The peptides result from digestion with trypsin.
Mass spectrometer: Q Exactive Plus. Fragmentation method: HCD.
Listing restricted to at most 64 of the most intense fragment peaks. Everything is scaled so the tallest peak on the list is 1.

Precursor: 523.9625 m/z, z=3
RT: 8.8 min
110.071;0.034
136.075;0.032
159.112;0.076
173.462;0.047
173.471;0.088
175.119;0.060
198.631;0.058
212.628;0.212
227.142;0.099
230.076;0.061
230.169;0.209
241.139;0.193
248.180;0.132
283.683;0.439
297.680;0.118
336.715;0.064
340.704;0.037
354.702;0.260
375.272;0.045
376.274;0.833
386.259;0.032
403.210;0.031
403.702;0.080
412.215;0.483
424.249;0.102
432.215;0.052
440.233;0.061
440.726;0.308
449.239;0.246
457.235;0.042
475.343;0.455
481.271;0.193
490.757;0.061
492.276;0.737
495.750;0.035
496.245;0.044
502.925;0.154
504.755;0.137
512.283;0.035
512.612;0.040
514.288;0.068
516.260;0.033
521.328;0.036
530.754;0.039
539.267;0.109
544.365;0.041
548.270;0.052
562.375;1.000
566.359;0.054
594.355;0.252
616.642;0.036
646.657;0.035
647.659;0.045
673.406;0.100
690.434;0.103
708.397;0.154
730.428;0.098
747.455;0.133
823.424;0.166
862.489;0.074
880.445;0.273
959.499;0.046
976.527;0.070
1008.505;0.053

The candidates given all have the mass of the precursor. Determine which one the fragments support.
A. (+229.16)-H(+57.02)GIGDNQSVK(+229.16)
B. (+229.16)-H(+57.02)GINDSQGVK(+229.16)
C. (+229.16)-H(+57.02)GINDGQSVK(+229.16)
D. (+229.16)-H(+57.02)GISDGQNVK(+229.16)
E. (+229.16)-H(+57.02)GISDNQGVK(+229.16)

C; (+229.16)-H(+57.02)GINDGQSVK(+229.16). Matched b and y ions stand at 16 for A, 16 for B, 21 for C, 10 for D and 10 for E.

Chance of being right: 90%
Fragment ions:
* 376.274 = y1
* 475.343 = y2
* 562.375 = y3
* 690.434 = y4
* 747.455 = y5
* 976.527 = y7
* 424.249 = b1
* 212.628 = b1^2+
* 481.271 = b2
* 241.139 = b2^2+
* 594.355 = b3
* 297.680 = b3^2+
* 708.397 = b4
* 354.702 = b4^2+
* 823.424 = b5
* 412.215 = b5^2+
* 880.445 = b6
* 440.726 = b6^2+
* 1008.505 = b7
* 504.755 = b7^2+
* 548.270 = b8^2+
* 544.365 = y3-H2O
* 673.406 = y4-NH3
* 336.715 = y4-H2O^2+
* 730.428 = y5-NH3
* 959.499 = y7-NH3
* 403.210 = b5-H2O^2+
* 403.702 = b5-NH3^2+
* 432.215 = b6-NH3^2+
* 495.750 = b7-H2O^2+
* 496.245 = b7-NH3^2+
* 539.267 = b8-H2O^2+
* 566.359 = a3
* 230.076 = int(ND)
* 110.071 = Imm-H
* 230.169 = cleaved tag